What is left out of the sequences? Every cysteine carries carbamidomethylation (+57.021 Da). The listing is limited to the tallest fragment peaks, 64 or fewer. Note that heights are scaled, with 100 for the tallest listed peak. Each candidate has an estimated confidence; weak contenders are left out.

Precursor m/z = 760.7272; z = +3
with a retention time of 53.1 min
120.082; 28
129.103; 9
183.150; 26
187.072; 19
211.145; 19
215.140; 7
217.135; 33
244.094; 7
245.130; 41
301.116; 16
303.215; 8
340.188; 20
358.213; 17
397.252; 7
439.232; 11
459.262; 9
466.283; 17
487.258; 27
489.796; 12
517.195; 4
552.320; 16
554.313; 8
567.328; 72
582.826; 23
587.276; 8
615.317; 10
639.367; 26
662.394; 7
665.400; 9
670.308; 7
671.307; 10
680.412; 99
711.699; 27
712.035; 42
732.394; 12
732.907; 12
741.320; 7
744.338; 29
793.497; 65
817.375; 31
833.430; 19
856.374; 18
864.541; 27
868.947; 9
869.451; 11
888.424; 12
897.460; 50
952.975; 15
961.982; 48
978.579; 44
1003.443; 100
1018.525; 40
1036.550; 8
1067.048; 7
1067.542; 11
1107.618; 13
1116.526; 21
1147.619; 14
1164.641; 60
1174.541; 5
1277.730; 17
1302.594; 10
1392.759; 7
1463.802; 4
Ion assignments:
| m/z | ion |
|---|---|
| 1003.443 | b10 |
| 1164.641 | y11 |
| 897.460 | y18++ |
| 961.982 | y19++ |
| 712.035 | y21+++ isotope |
| 245.130 | b2 |
| 1018.525 | y20++ |
| 217.135 | a2 |
| 817.375 | b8 |
| 120.082 | imm(F) |
| 487.258 | b4 |
| 711.699 | y21+++ |
| 639.367 | y12++ |
| 582.826 | y11++ |
| 1116.526 | b11 |
| 833.430 | y16++ |
| 1277.730 | y12 |
| 358.213 | b3 |
| 952.975 | y19-H2O++ |
| 1147.619 | y11-NH3 |
| 1107.618 | y10 |
| 888.424 | b9 |
| 732.394 | y14++ |
| 1067.542 | y21++ isotope |
| 869.451 | y17++ isotope |
| 615.317 | b6 |
| 868.947 | y17++ |
| 554.313 | y10++ |
| 1067.048 | y21++ |
| 1392.759 | y13 |
| 1463.802 | y14 |
Matches: {"FPLEGASDADIGVNALLSYKLS": "good"}
Modifications: none
Formula: C103H162N24O34
Calculated mass: 2279.1685 Da
Explained intensity: 55%
Bond coverage: 11 of 21
Species: Homo sapiens

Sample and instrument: Taxon: Homo sapiens. Fragmentation was done with HCD.